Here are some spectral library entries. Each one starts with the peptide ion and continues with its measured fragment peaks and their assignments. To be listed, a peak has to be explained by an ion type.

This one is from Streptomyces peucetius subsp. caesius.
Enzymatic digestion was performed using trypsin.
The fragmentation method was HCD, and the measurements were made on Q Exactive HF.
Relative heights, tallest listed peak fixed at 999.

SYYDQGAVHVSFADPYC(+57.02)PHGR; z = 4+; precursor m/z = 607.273
175.118  101 [y1]; 209.140  33 [int. VH-28]; 223.108  999 [a2]; 232.141  61 [y2]; 233.092  56 [b2-18]
233.129  111 [int. PY-28]; 235.117  37 [int. PH]; 237.135  107 [int. VH]; 251.102  161 [b2]; 261.123  90 [int. PY]
279.096  72 [int. YD]; 369.199  47 [y3]; 421.151  35 [int. PYC(+57.02)]; 443.702  141 [y7^2+]; 466.252  459 [y4]
626.280  256 [y5]; 789.340  102 [y6]; 886.399  318 [y7]; 1001.421  51 [y8]; 1306.562  50 [y11]
Confidence: 99%

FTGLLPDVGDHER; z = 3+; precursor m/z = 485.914
110.072  51 [immonium H]; 120.081  999 [immonium F]; 143.118  166 [int. GL-28]; 159.077  67 [int. TG]; 171.113  130 [int. GL]
175.119  196 [y1]; 183.149  57 [int. LP-28]; 185.093  72 [int. PD-28]; 211.144  42 [int. LP]; 213.087  236 [int. PD]
221.129  324 [a2]; 231.114  82 [b2-18]; 249.124  97 [b2]; 254.149  38 [int. TGL-18]; 272.160  171 [int. TGL]
284.196  39 [int. GLL]; 288.134  98 [b3-18]; 306.144  33 [b3]; 307.140  37 [y5^2+]; 312.155  39 [int. PDV]
356.674  100 [y6^2+]; 414.186  32 [y7^2+]; 441.221  280 [y3]; 453.706  39 [y8-18^2+]; 462.713  386 [y8^2+]
484.204  32 [int. PDVGD]; 514.298  31 [b5-18]; 556.244  49 [y4]; 613.269  269 [y5]; 712.337  327 [y6]
827.364  186 [y7]; 906.405  31 [y8-18]; 907.399  31 [y8-17]; 924.418  492 [y8]
Confidence: 99%

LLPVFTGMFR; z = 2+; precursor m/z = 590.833
86.097  457 [immonium L/I]; 112.087  11 [immonium R-17]; 120.081  68 [immonium F]; 158.093  21 [y1-17]; 169.134  990 [int. PV-28]
175.119  86 [y1]; 197.129  456 [int. PV]; 199.181  333 [a2]; 227.176  79 [b2]; 249.123  15 [int. FT]
290.117  16 [int. TGM]; 305.162  29 [y2-17]; 322.185  13 [y2]; 324.227  14 [b3]; 344.198  56 [int. PVF]
445.244  18 [int. PVFT]; 468.745  11 [y8-18^2+]; 477.749  79 [y8^2+]; 493.222  13 [y4-17]; 510.250  130 [y4]
594.272  19 [y5-17]; 611.297  234 [y5]; 740.359  45 [y6-18]; 741.344  37 [y6-17]; 758.367  999 [y6]
857.435  244 [y7]; 937.466  17 [y8-17]; 954.488  350 [y8]
Confidence: 99%

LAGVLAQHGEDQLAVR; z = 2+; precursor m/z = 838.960
157.134  104 [a2]; 175.119  469 [y1]; 185.128  268 [b2]; 200.104  107 [int. AQ]; 214.156  136 [a3]
228.135  202 [int. AGV]; 242.150  626 [b3]; 270.181  120 [int. GVL]; 274.189  96 [y2]; 313.187  97 [int. LAQ]
313.223  648 [a4]; 341.219  518 [b4]; 345.224  120 [y3]; 412.255  225 [int. VLAQ]; 426.309  99 [a5]
454.302  87 [b5]; 512.761  230 [y9^2+]; 525.340  122 [b6]; 568.279  102 [y10-17^2+]; 586.369  508 [y5]
612.311  126 [y11^2+]; 668.855  163 [y12^2+]; 701.395  131 [y6]; 746.895  175 [y14^2+]; 762.461  115 [a8]
782.414  167 [y15^2+]; 790.453  111 [b8]; 829.949  69 [parent-18^2+]; 830.436  181 [y7]; 887.458  916 [y8]
1024.516  999 [y9]; 1134.555  140 [y10-18]; 1135.550  241 [y10-17]; 1152.577  368 [y10]; 1223.615  664 [y11]
1336.691  416 [y12]
Confidence: 99%

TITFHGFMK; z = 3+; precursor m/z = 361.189
84.081  363 [immonium K-17]; 86.097  619 [immonium L/I]; 104.053  97 [immonium M]; 110.072  499 [immonium H]; 120.081  280 [immonium F]
129.102  305 [y1-18]; 130.086  294 [y1-17]; 147.113  254 [y1]; 187.144  999 [a2]; 195.088  115 [int. HG]
197.128  109 [b2-18]; 278.153  66 [y2]; 285.133  69 [int. FH]; 310.153  169 [y5^2+]; 342.157  153 [int. FHG]
473.196  89 [int. HGFM]; 482.242  149 [y4]; 619.298  179 [y5]
Confidence: 95%

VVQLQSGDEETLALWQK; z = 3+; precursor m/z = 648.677
147.113  224 [y1]; 159.092  999 [immonium W]; 171.149  587 [a2]; 199.144  306 [b2]; 257.161  219 [y2-18]
258.145  348 [y2-17]; 275.171  355 [y2]; 327.204  575 [b3]; 370.210  131 [int. QLQ]; 440.287  189 [b4]
461.252  502 [y3]; 568.347  144 [b5]; 574.336  385 [y4]; 645.372  734 [y5]; 741.425  189 [y6-17]
859.513  237 [y7]
Confidence: 99%